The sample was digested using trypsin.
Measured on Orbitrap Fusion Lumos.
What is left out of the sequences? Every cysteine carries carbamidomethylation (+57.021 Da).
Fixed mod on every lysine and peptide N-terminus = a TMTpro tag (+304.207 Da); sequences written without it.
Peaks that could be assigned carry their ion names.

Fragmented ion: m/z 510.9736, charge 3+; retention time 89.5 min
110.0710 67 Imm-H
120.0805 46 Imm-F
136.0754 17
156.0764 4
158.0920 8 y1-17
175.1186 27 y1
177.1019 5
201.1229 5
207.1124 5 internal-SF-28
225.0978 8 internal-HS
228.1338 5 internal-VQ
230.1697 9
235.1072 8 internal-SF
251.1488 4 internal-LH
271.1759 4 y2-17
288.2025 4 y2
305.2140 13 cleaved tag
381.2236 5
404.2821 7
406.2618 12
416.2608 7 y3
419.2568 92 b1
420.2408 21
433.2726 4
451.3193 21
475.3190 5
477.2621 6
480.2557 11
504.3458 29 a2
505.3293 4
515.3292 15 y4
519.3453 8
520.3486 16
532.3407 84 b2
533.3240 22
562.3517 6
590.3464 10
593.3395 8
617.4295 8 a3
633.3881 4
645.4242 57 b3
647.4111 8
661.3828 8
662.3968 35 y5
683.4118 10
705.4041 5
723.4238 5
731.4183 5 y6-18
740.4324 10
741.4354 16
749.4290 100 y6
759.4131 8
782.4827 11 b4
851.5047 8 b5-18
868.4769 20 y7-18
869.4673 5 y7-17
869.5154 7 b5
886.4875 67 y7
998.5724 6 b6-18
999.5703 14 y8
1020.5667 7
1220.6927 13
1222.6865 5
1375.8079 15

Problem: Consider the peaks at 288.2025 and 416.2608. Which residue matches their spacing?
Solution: A difference of 128.0583 is observed; it matches glutamine (Q), residue mass 128.0586.

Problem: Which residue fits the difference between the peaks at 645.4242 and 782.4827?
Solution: For a gap of 137.0585, the match is histidine (H), with residue mass 137.0589.

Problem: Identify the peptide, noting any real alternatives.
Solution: {"NILHSFVQLR": "firm, 99%"}